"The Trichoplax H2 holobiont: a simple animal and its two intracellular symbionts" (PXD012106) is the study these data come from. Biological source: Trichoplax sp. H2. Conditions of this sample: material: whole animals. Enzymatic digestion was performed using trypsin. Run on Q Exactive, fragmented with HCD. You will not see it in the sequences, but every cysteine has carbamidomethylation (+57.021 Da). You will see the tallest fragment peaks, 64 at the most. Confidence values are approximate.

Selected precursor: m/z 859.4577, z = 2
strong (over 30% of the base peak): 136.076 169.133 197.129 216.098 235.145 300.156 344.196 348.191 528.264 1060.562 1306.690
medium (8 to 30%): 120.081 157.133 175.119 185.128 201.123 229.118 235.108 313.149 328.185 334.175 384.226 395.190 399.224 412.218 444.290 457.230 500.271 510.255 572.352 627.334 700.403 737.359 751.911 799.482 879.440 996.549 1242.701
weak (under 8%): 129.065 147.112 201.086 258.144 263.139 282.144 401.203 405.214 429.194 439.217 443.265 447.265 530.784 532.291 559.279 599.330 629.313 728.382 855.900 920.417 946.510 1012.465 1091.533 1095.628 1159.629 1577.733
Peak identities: 175.119 y1, 444.290 y4, 572.352 y5, 700.403 y6, 799.482 y7, 946.510 y8, 1060.562 y9, 530.784 y9(2+), 1159.629 y10, 1306.690 y11, 751.911 y13(2+), 216.098 b2, 313.149 b3, 412.218 b4, 559.279 b5, 1095.628 y10-CH4SO, 1242.701 y11-CH4SO, 395.190 b4-NH3, 384.226 a4, 344.196 internal PVF, 443.265 internal PVFV, 120.081 immonium F
Call: TNPVFVNM[Oxidation]VQQGLVR (prob. 0.99)
Elemental formula: C75H124N22O22S | Theoretical neutral mass: 1716.8981 Da | Precursor mass error: +1.6 ppm | Bond coverage: 11 of 14 | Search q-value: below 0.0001 | Source protein: Peptidase A1 domain-containing protein (TRIADDRAFT_36922, B3RK44) | Position in protein: 187-201 | Precursor neutral mass: 1716.901 Da